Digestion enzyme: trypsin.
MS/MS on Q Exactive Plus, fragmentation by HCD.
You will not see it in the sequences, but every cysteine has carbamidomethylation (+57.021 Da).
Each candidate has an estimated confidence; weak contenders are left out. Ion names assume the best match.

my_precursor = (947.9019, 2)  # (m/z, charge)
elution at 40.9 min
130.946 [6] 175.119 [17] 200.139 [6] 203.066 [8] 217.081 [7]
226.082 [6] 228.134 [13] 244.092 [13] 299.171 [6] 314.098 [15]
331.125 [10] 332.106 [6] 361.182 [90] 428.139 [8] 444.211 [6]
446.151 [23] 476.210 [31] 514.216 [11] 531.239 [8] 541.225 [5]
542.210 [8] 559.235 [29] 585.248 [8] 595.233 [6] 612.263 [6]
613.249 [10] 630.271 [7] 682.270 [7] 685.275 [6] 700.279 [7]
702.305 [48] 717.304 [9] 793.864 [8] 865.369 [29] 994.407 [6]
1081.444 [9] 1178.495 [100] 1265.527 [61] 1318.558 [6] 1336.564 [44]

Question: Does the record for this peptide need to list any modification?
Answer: Yes. To report: deamidation on N14.

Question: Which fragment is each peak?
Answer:
175.12 y1 +R
361.18 y3 +GE
476.21 y4 +N(deam)
702.31 y6 +PE
865.37 y7 +Y
994.41 y8 +E
1081.44 y9 +S
541.23 y9^2
1178.50 y10 +P
1265.53 y11 +S
1336.56 y12 +A
203.07 b2 +DS
332.11 b3 +E
446.15 b4 +N
559.24 b5 +L
630.27 b6 +A
717.30 b7 +S
685.28 y6-17
1318.56 y12-18
314.10 b3-18
428.14 b4-18
542.21 b5-17
612.26 b6-18
613.25 b6-17
700.28 b7-17
531.24 a5
200.14 int(NL-28)
217.08 int(SE)
226.08 int(EN-18)
228.13 int(NL)
244.09 int(EN)
299.17 int(NLA)
331.13 int(SEN)
444.21 int(SENL)

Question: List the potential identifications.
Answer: DSENLASPSEYPEN(deam)GER (99%)

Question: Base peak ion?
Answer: The ion observed at m/z 1178.495 is y10. It represents the last 10 residues (PSEYPENGER), charge 1+.

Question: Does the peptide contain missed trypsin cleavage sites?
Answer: No site was missed.

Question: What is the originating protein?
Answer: Nuclear pore complex protein Nup98-Nup96 (NUP98, P52948), residues 617 to 633.